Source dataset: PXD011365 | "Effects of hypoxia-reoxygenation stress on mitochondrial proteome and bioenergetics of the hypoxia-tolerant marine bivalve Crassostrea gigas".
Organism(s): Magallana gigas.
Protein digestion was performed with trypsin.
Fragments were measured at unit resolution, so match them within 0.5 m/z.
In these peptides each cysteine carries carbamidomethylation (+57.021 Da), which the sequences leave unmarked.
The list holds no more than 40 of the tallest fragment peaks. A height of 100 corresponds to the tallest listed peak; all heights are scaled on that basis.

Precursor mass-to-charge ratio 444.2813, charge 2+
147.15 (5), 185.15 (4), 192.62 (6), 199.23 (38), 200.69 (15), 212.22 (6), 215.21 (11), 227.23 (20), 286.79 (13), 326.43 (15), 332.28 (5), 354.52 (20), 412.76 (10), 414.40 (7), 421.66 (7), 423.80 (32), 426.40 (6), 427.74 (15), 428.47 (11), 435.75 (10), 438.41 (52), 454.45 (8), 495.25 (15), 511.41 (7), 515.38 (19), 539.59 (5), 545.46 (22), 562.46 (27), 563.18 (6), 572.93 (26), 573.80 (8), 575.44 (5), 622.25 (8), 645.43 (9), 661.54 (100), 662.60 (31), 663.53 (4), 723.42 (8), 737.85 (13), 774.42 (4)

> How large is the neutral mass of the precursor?
First m/z − 1.00728, then × 2: 886.548 Da.

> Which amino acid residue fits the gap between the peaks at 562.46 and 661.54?
The gap equals 99.08 and corresponds to valine (V), which has a residue mass of 99.07.

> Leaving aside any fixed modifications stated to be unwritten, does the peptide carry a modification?
No modifications to list.

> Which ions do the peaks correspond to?
y7 661.54; a2 199.23; y7 13C 662.60; y6 562.46; y6-NH3 545.46; b2 227.23; b3 326.43; prec-H2O(2+) 435.75; b8-H2O 723.42; y1 147.15; y8 774.42

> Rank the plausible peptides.
ILVTTGVGK
Chance of being right: 0.98
Lower-ranked matches: n/a

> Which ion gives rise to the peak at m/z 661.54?
Peak at m/z 661.54, assigned y7: the last 7 residues (VTTGVGK), charge 1+.

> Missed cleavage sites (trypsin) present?
Missed sites: 0.

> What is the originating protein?
Uncharacterized protein (A0A8W8KGK4), residues 47 to 55; it is shared, with other genes numbering 2.

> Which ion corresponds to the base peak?
Identity of m/z 661.54: y7 - the last 7 residues (VTTGVGK), charge 1+.